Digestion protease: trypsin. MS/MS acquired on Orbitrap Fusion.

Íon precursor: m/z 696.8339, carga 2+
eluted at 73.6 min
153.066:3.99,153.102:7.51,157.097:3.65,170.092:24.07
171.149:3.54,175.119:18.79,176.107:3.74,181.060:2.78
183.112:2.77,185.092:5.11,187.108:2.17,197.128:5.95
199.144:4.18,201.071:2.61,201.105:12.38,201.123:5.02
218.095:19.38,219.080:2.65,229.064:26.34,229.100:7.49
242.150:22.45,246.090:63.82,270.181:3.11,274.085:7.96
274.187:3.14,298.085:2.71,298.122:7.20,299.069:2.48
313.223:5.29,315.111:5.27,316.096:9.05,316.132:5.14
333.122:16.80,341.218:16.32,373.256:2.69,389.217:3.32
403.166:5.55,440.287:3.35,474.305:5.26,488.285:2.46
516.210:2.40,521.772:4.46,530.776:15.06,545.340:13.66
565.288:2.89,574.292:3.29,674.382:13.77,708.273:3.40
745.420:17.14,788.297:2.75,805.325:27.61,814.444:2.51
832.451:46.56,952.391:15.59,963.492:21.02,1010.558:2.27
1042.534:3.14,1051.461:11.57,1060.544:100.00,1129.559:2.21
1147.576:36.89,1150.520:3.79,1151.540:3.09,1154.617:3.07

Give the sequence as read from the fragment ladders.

Neutral precursor mass: 1391.653 Da, from m/z 696.8339 at charge 2+.

Series: y; read from: C-terminus; start: water plus a proton (19.018):
y1 175.119: +156.101 = R
y2 274.187: +99.068 = V
y3 373.256: +99.069 = V
y4 474.305: +101.049 = T
y5 545.340: +71.035 = A
y6 674.382: +129.042 = E
y7 745.420: +71.038 = A
y8 832.451: +87.031 = S
y9 963.492: +131.041 = M
y10 1060.544: +97.052 = P
y11 1147.576: +87.032 = S
The gap from the last y ion to the whole peptide (MH+) is 245.08, which corresponds to possibly M + N (order not shown)

b series from the N-terminal end, starting value H+ (1.007):
b2 246.090: +245.083 = possibly M + N (order not shown)
b3 333.122: +87.032 = S

Reading, N- to C-terminus: <245.083>SPMSAEATVVR (unresolved stretches are given as masses).

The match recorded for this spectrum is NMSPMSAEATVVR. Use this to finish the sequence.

245.083: NM, 245.083 by calculation
Peptide mass: 1391.654 Da (calculated).

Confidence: 0.99
Interpreted peaks:
internal-SP-CO	157.097
internal-VV-CO	171.149
y1	175.119
internal-TV-H2O	183.112
internal-SP	185.092
internal-VV	199.144
internal-MS-H2O	201.071
internal-PM-CO	201.105
internal-TV	201.123
a2	218.095
internal-MS	219.080
b2-NH3	229.064
internal-PM	229.100
b2	246.090
y2	274.187
internal-MSP-H2O	298.122
b3-H2O	315.111
b3-NH3	316.096
internal-MSP	316.132
b3	333.122
y3	373.256
internal-SPMS	403.166
y4	474.305
internal-PMSAE	516.210
y10-H2O^2	521.772
y10^2	530.776
y5	545.340
y11-H2O^2	565.288
y11^2	574.292
y6	674.382
y7	745.420
y8-H2O	814.444
y8	832.451
y9	963.492
y10-H2O	1042.534
y10	1060.544
y11-H2O	1129.559
y11	1147.576